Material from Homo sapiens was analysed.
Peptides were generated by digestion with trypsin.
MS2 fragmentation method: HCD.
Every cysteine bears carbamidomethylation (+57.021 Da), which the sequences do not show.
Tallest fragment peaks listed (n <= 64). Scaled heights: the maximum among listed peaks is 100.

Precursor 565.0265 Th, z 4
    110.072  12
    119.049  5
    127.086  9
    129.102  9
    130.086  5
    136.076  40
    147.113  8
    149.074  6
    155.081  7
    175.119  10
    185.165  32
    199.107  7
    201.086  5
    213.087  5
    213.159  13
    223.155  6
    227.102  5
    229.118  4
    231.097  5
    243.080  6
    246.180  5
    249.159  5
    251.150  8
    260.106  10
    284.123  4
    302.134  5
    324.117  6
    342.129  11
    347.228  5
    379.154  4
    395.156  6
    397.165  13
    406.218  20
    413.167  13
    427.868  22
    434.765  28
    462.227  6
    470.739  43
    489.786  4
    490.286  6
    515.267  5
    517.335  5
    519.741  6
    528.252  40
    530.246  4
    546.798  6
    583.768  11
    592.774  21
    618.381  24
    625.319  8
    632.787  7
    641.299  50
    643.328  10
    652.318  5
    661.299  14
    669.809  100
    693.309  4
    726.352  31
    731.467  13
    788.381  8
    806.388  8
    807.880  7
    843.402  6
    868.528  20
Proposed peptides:
* IVETEAYLGPEDEAAHSRGGR	99%
Chemical formula: C95H149N29O35; Calculated monoisotopic mass: 2256.0771 Da; Error: -0.1 ppm; Protein's organism: Homo sapiens; Neutral mass: 2256.077 Da
Fragment ions:
175.119 → y1
406.218 → y8^2
470.739 → y9^2
528.252 → y10^2
592.774 → y11^2
641.299 → y12^2
427.868 → y12^3
669.809 → y13^2
726.352 → y14^2
807.880 → y15^2
843.402 → y16^2
213.159 → b2
643.328 → b6
806.388 → b7
515.267 → y5-NH3
462.227 → y9-NH3^2
519.741 → y10-NH3^2
583.768 → y11-H2O^2
632.787 → y12-NH3^2
661.299 → y13-NH3^2
625.319 → b6-H2O
788.381 → b7-H2O
185.165 → a2
127.086 → GP-CO internal
155.081 → GP internal
199.107 → PE-CO internal
201.086 → EA internal
213.087 → ET-H2O internal
227.102 → PE internal
229.118 → VE internal
231.097 → ET internal
284.123 → GPE internal
302.134 → TEA internal
324.117 → PED-H2O internal
342.129 → PED internal
110.072 → immonium H
136.076 → immonium Y